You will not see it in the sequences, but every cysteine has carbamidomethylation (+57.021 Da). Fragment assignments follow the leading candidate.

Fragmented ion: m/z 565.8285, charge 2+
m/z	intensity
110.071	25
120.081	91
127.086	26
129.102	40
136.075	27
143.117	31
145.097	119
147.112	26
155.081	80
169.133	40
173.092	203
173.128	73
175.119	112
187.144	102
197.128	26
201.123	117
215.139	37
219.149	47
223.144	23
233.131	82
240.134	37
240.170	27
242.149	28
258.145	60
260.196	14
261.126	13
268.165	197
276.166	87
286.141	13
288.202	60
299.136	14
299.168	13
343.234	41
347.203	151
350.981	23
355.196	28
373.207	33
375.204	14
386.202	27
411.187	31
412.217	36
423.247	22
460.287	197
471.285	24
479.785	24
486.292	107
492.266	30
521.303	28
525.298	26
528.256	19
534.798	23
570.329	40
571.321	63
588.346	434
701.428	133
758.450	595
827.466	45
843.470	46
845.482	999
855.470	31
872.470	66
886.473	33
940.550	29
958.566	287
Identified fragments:
- y1, 175.12
- y2, 276.17
- y3, 347.20
- y4, 460.29
- y5, 588.35
- y6, 701.43
- y7, 758.45
- y8, 845.48
- y8^2+, 423.25
- y9, 958.57
- y9^2+, 479.79
- b2, 173.09
- b4, 373.21
- y5-H2O, 570.33
- y5-NH3, 571.32
- y8-H2O, 827.47
- y9-H2O, 940.55
- y10-H2O^2+, 521.30
- b2-H2O, 155.08
- b3-H2O, 268.17
- b4-H2O, 355.20
- b5-H2O, 412.22
- b6-H2O, 525.30
- a2, 145.10
- int. LS-CO, 173.13
- int. TL-CO, 187.14
- int. TL-H2O, 197.13
- int. LS, 201.12
- int. TL, 215.14
- int. LSG-H2O, 240.13
- int. IQ, 242.15
- int. LSG, 258.15
- int. GIQ, 299.17
- int. SGIQ, 386.20
Rank 1: ATLSGIQLATR
How sure: 99%
Other possibilities: none found
Mods: none; Error: -2.7 ppm; Share of listed intensity explained: 81%; Cleavages seen: 9 of 10; Protein: Early estrogen-induced gene 1 protein (EEIG1, Q5T9C2); Position in protein: 360-370; Taxon: Homo sapiens; Neutral mass: 1129.642 Da; Residues the ladder does not order: A1-T2

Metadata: The sample derives from Homo sapiens. Method used for fragmentation: HCD.